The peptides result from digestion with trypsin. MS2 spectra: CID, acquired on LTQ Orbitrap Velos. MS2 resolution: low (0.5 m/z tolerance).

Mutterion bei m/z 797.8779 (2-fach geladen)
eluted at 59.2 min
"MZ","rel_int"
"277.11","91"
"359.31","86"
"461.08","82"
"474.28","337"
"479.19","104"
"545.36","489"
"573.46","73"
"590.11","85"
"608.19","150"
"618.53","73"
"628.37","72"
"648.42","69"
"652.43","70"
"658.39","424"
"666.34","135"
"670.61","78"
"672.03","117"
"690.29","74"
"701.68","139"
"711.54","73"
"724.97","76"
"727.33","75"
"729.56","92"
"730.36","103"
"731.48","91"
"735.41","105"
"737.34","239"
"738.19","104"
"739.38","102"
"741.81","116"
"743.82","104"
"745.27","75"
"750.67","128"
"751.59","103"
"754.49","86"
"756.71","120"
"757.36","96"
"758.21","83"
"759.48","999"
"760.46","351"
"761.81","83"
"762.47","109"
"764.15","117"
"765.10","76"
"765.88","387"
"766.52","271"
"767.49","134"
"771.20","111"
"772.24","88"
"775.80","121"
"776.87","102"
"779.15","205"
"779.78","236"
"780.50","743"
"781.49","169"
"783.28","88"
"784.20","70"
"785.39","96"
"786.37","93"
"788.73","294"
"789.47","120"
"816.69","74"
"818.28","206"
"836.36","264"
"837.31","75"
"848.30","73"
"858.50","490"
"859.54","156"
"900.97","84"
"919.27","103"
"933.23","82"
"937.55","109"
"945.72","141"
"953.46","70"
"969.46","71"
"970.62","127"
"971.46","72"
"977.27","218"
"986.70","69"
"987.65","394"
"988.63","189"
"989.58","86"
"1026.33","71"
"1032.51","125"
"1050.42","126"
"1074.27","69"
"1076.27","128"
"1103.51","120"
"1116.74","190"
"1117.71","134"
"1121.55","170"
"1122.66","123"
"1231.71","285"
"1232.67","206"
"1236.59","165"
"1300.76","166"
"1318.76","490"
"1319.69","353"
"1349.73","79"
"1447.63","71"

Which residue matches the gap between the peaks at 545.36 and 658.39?
The gap amounts to 113.03; the matching residue is leucine or isoleucine (L/I) at residue mass 113.08.

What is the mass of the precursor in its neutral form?
Result 1593.741 Da; calc: (m/z − 1.00728) × 2.

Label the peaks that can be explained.
277.11: b_2
359.31: y_3
474.28: y_4
479.19: b_4
545.36: y_5
608.19: b_5
658.39: y_6
737.34: b_6
738.19: b_6 13C
759.48: y_7
760.46: y_7 13C
818.28: b_7-H2O
836.36: b_7
837.31: b_7 13C
858.50: y_8
859.54: y_8 13C
937.55: b_8
970.62: y_9-NH3
971.46: y_9-NH3 13C
987.65: y_9
988.63: y_9 13C
1032.51: b_9-H2O
1050.42: b_9
1103.51: b_10-H2O
1116.74: y_10
1117.71: y_10 13C
1121.55: b_10
1122.66: b_10 13C
1231.71: y_11
1232.67: y_11 13C
1236.59: b_11
1300.76: y_12-H2O
1318.76: y_12
1319.69: y_12 13C
1349.73: b_12
1447.63: y_13

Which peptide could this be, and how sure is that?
{"M(ox)ESDEEVTLADLVK": 0.99}